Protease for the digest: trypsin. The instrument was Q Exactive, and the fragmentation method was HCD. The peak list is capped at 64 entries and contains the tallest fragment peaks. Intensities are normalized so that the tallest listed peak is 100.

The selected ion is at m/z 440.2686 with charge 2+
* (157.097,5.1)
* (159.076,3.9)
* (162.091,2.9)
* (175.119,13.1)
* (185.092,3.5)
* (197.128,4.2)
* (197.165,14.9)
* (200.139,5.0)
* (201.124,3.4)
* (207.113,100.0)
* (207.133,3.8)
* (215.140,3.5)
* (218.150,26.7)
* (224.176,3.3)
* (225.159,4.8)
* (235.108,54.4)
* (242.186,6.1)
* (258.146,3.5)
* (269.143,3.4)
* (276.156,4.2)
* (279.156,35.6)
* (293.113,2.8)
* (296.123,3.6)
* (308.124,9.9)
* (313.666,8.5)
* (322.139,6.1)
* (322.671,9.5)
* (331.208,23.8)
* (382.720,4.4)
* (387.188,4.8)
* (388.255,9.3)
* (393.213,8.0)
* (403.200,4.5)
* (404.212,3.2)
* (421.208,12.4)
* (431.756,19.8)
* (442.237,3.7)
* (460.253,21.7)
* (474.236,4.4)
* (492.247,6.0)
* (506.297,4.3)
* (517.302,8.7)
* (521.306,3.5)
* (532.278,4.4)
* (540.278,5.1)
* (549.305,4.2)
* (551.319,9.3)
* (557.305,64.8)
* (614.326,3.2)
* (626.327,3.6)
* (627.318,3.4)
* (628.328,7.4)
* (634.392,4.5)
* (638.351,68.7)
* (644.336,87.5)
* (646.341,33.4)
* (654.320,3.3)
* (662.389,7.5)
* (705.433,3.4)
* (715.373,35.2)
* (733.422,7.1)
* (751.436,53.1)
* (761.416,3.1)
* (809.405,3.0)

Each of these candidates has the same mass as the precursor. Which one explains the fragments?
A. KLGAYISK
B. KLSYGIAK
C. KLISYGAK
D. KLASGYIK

Select B (KLSYGIAK). Number of matched b and y ions: 4 for A, 9 for B, 6 for C and 4 for D.

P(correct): 99%
Fragment assignments:
* 200.14 = y2-H2O
* 201.12 = y2-NH3
* 218.15 = y2
* 224.18 = b2-H2O
* 225.16 = b2-NH3
* 242.19 = b2
* 308.12 = int(SYG)
* 388.26 = y4
* 421.21 = int(LSYG)
* 431.76 = precursor-NH3++
* 521.31 = a5
* 532.28 = b5-NH3
* 549.31 = b5
* 551.32 = y5
* 634.39 = a6
* 638.35 = y6
* 662.39 = b6
* 705.43 = a7
* 733.42 = b7
* 751.44 = y7
Probably co-isolated: YASPEGVR [z=2] - y1 175.12, b2 235.11, b3 322.14, y3 331.21, y4 460.25, y5 557.31, y6 644.34, y7 715.37